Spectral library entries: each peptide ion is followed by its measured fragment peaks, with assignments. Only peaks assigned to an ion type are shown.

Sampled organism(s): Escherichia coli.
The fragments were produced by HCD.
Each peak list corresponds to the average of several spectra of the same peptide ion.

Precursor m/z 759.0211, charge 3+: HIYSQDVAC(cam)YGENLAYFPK
[
m/z 110.072 intensidad 4 immonium H,
m/z 129.102 intensidad 12 y_1-H2O,
m/z 130.085 intensidad 3 y_1-NH3,
m/z 133.043 intensidad 48 immonium C(cam),
m/z 136.076 intensidad 95 immonium Y,
m/z 147.113 intensidad 18 y_1,
m/z 185.129 intensidad 3 LA internal,
m/z 187.072 intensidad 4 GE internal,
m/z 221.092 intensidad 4 YG internal,
m/z 223.156 intensidad 18 a_2,
m/z 226.155 intensidad 11 y_2-H2O,
m/z 228.133 intensidad 3 NL internal,
m/z 232.075 intensidad 10 AC(cam) internal,
m/z 244.166 intensidad 83 y_2,
m/z 251.151 intensidad 22 b_2,
m/z 296.107 intensidad 18 C(cam)Y-CO internal,
m/z 299.171 intensidad 5 NLA internal,
m/z 301.114 intensidad 5 GEN internal,
m/z 306.152 intensidad 3 b_5-H2O^2+,
m/z 315.156 intensidad 3 b_5^2+,
m/z 324.102 intensidad 4 C(cam)Y internal,
m/z 331.122 intensidad 3 SQD internal,
m/z 364.156 intensidad 4 b_6-NH3^2+,
m/z 372.669 intensidad 19 b_6^2+,
m/z 373.218 intensidad 3 y_3-H2O,
m/z 381.122 intensidad 5 C(cam)YG internal,
m/z 391.234 intensidad 47 y_3,
m/z 396.201 intensidad 5 b_3-H2O,
m/z 422.201 intensidad 12 b_7^2+,
m/z 457.722 intensidad 9 b_8^2+,
m/z 462.231 intensidad 4 NLAY internal,
m/z 464.178 intensidad 4 YGEN internal,
m/z 501.242 intensidad 9 b_4,
m/z 554.301 intensidad 19 y_4,
m/z 625.340 intensidad 26 y_5,
m/z 626.334 intensidad 4 y_5 isotope,
m/z 629.308 intensidad 9 b_5,
m/z 726.320 intensidad 3 b_6-H2O,
m/z 738.420 intensidad 5 y_6,
m/z 744.331 intensidad 100 b_6,
m/z 815.400 intensidad 9 a_7,
m/z 825.389 intensidad 3 b_7-H2O,
m/z 825.863 intensidad 11 b_14^2+,
m/z 843.401 intensidad 40 b_7,
m/z 852.461 intensidad 15 y_7,
m/z 914.442 intensidad 42 b_8,
m/z 981.496 intensidad 10 y_8,
m/z 1038.530 intensidad 53 y_9,
m/z 1046.480 intensidad 4 a_9,
m/z 1074.466 intensidad 23 b_9,
m/z 1201.591 intensidad 26 y_10,
m/z 1237.520 intensidad 4 b_10,
m/z 1361.610 intensidad 5 y_11,
m/z 1432.641 intensidad 9 y_12,
m/z 1537.643 intensidad 3 b_13
]
Probability correct: 99%

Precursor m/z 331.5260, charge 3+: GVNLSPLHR
[
m/z 70.066 intensidad 25 immonium P,
m/z 72.082 intensidad 39 immonium V,
m/z 86.098 intensidad 59 immonium L/I,
m/z 87.056 intensidad 6 immonium N,
m/z 110.072 intensidad 11 immonium H,
m/z 112.088 intensidad 2 immonium R-NH3,
m/z 129.103 intensidad 100 a_2,
m/z 157.098 intensidad 15 b_2,
m/z 173.130 intensidad 2 LS-CO internal,
m/z 175.120 intensidad 19 y_1,
m/z 183.114 intensidad 7 LS-H2O internal,
m/z 183.150 intensidad 5 PL-CO internal,
m/z 185.093 intensidad 1 SP internal,
m/z 200.141 intensidad 28 NL-CO internal,
m/z 201.124 intensidad 2 LS internal,
m/z 211.145 intensidad 2 PL internal,
m/z 228.135 intensidad 12 NL internal,
m/z 251.151 intensidad 2 LH internal,
m/z 261.662 intensidad 17 y_4^2+,
m/z 271.142 intensidad 1 b_3,
m/z 295.150 intensidad 2 y_2-NH3,
m/z 296.173 intensidad 2 y_5-H2O^2+,
m/z 305.179 intensidad 6 y_5^2+,
m/z 312.180 intensidad 9 y_2,
m/z 315.169 intensidad 2 NLS internal,
m/z 425.265 intensidad 6 y_3,
m/z 505.291 intensidad 2 y_4-NH3,
m/z 522.318 intensidad 25 y_4,
m/z 609.350 intensidad 22 y_5,
m/z 722.435 intensidad 1 y_6
]
Probability correct: 99%